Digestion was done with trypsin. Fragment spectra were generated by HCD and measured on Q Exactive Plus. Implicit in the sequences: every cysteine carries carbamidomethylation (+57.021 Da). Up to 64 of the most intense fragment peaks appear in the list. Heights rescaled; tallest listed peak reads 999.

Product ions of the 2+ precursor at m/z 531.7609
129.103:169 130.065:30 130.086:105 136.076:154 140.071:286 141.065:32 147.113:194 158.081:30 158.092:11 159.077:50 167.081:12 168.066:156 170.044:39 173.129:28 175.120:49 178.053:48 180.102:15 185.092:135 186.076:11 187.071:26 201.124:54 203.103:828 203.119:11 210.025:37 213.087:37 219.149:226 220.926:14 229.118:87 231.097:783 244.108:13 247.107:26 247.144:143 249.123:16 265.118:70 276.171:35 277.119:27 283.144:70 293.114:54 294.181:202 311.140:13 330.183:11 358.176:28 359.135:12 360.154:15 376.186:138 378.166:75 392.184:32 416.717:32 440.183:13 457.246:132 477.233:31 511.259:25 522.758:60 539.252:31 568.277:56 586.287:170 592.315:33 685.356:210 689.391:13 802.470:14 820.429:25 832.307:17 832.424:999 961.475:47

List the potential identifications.
TEFVEYFK (prob. 99%)

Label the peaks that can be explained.
147.113 = y1, 294.181 = y2, 457.246 = y3, 586.287 = y4, 685.356 = y5, 832.424 = y6, 416.717 = y6++, 961.475 = y7, 231.097 = b2, 378.166 = b3, 477.233 = b4, 129.103 = y1-H2O, 130.086 = y1-NH3, 276.171 = y2-H2O, 568.277 = y4-H2O, 213.087 = b2-H2O, 360.154 = b3-H2O, 203.103 = a2, 522.758 = parent-H2O++, 201.124 = internal VE-CO, 219.149 = internal FV-CO, 229.118 = internal VE, 247.144 = internal FV, 249.123 = internal EF-CO, 265.118 = internal EY-CO, 277.119 = internal EF, 283.144 = internal YF-CO, 293.114 = internal EY, 311.140 = internal YF, 358.176 = internal EFV-H2O, 376.186 = internal EFV, 392.184 = internal VEY, 440.183 = internal EYF, 539.252 = internal FVEY, 136.076 = imm. Y

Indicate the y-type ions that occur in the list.
y1, y2, y3, y4, y5, y6 and y7.

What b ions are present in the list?
b2, b3 and b4.

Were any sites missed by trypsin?
It has none.

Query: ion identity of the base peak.
At m/z 832.424: y6, corresponding to the last 6 residues (FVEYFK), charge 1+.